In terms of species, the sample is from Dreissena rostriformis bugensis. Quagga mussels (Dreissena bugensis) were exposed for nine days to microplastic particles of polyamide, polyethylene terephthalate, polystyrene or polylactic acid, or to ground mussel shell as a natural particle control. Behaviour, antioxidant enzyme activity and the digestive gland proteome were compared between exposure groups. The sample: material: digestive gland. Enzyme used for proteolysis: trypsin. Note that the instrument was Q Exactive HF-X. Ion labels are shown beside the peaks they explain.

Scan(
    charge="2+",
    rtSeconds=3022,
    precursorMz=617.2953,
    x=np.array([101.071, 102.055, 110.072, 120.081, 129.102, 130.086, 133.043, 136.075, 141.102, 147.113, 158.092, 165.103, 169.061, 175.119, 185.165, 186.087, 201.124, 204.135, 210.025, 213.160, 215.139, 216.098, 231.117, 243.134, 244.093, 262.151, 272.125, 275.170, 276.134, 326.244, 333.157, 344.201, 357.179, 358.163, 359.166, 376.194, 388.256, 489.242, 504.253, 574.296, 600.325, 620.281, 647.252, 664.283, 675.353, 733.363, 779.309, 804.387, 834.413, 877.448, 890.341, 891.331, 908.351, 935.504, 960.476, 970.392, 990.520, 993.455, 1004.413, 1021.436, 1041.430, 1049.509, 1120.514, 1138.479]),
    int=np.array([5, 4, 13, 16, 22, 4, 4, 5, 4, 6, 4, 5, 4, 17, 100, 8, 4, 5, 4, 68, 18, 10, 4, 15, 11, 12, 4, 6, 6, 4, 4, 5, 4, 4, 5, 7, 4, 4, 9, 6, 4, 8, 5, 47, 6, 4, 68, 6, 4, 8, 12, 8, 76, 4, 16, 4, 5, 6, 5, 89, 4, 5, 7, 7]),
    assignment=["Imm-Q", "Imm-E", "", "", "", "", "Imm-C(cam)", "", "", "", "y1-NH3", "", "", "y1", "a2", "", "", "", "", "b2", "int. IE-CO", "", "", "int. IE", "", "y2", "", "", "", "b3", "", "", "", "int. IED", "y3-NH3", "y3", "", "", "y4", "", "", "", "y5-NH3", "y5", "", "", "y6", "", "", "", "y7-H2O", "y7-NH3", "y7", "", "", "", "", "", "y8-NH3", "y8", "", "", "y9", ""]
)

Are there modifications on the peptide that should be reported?
Yes. Present: carbamidomethylation on C6.

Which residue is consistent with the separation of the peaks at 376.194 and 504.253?
The gap amounts to 128.059; the matching residue is glutamine (Q) at residue mass 128.059.

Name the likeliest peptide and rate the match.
{"LVIEDC(+57.02)QNSR": "confident"}

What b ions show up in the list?
b2 and b3.

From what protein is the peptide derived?
T-complex protein 1 subunit epsilon (DPMN_078867, A0A9D3YRZ6, Dreissena polymorpha), residues 372 to 381.